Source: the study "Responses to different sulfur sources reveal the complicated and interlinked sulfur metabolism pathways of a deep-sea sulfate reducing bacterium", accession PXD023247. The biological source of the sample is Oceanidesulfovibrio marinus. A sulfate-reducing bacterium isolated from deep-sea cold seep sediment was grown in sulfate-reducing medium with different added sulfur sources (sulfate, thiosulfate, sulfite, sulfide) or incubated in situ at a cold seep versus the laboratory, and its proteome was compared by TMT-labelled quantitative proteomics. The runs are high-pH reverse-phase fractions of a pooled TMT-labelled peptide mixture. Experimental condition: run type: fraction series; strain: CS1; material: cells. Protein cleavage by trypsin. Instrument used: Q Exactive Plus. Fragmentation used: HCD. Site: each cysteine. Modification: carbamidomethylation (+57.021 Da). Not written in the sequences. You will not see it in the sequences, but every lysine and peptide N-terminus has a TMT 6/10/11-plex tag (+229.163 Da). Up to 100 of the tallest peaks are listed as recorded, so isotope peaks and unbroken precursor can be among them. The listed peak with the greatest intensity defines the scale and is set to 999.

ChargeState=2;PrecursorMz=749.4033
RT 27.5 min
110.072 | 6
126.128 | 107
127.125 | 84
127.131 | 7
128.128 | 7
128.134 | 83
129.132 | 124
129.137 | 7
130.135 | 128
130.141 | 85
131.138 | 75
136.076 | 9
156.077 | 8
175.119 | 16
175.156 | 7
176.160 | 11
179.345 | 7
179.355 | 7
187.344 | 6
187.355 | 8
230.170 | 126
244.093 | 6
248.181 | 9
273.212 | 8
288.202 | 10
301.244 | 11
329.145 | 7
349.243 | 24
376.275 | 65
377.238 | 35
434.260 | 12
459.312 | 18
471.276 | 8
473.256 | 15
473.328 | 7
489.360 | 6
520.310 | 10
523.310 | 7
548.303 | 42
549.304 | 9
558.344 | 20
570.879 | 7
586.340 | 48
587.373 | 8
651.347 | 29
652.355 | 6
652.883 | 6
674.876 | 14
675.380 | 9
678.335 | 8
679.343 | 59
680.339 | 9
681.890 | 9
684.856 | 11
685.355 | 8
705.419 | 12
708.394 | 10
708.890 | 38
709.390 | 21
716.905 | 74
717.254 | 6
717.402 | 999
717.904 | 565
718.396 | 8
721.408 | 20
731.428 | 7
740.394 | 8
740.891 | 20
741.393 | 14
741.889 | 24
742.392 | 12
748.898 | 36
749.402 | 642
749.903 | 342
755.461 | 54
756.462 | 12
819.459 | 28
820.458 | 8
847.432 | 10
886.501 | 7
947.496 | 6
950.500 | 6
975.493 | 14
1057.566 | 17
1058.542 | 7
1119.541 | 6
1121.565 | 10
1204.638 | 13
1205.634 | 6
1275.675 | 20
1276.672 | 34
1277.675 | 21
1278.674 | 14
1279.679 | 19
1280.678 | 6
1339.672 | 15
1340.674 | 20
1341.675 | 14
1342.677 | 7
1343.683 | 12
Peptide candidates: {"FGNMPAQM[+15.9949]K": "firm"}
Molecular formula: C60[13C]8H110N14[15N]2O17S2
Monoisotopic mass: 1496.7885 Da
Error: +2.3 ppm
Matched intensity: 84%
Bond coverage: 7 of 8
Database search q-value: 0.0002
Residues whose order the peaks leave open: P5-A6
Assignments: tag reporter = 126.128 | tag reporter = 127.125 | tag reporter = 127.131 | tag reporter = 128.128 | tag reporter = 128.134 | tag reporter = 129.132 | tag reporter = 129.137 | tag reporter = 130.135 | tag reporter = 130.141 | tag reporter = 131.138 | whole tag = 230.170 | a1 = 349.243 | y1 = 376.275 | b1 = 377.238 | b2 = 434.260 | y2-CH4SO = 459.312 | a3 = 520.310 | y2 = 523.310 | b3 = 548.303 | b3 iso1 = 549.304 | y3-CH4SO = 587.373 | a4 = 651.347 | a4 iso1 = 652.355 | b4 = 679.343 | precursor-CH4SO++ = 717.402 | precursor-CH4SO++ iso1 = 717.904 | precursor-H2O++ = 740.394 | precursor-NH3++ = 740.891 | precursor-NH3++ iso1 = 741.393 | precursor-NH3++ iso2 = 741.889 | precursor-NH3++ iso3 = 742.392 | precursor++ = 749.402 | precursor++ iso1 = 749.903 | y5-CH4SO = 755.461 | y5-CH4SO iso1 = 756.462 | y5 = 819.459 | y5 iso1 = 820.458 | b6 = 847.432 | y6-CH4SO = 886.501 | a7 = 947.496 | y6 = 950.500 | b7 = 975.493 | y8-CH4SO = 1057.566 | y8 = 1121.565